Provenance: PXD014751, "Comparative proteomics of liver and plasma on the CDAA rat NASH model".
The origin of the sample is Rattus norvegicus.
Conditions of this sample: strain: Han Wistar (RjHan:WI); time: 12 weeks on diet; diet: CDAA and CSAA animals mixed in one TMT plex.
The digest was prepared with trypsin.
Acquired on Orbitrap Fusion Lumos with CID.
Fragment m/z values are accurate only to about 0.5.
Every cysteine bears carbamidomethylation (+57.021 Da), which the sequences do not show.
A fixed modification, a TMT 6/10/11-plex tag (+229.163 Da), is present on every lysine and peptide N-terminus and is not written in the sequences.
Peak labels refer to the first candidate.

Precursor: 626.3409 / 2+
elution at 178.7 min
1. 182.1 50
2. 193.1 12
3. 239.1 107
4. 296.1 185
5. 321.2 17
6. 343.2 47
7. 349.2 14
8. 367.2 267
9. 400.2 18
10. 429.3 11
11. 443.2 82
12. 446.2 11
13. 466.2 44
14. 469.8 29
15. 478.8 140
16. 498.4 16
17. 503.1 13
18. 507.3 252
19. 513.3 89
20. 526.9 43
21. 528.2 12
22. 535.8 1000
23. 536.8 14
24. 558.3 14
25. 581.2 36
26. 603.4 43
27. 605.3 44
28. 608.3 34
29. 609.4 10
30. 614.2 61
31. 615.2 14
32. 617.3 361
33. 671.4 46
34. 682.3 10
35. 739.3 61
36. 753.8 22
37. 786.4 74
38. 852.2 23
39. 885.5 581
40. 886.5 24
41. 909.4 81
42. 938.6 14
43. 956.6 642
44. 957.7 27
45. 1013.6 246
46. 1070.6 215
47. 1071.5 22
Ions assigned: 182.1 y1; 239.1 y2; 296.1 y3; 367.2 y4; 466.2 y5; 581.2 y6; 739.3 y8; 909.4 y10; 343.2 b1; 513.3 b3; 671.4 b5; 786.4 b6; 885.5 b7; 956.6 b8; 1013.6 b9; 1070.6 b10; 349.2 y4-H2O; 938.6 b8-H2O; 617.3 p-H2O++; 886.5 b7 iso1; 957.7 b8 iso1; 1071.5 b10 iso1
Candidates:
* IGLGTDVAGGY (very strong, 99%)
Modified residues: only the fixed ones; Explained intensity: 62%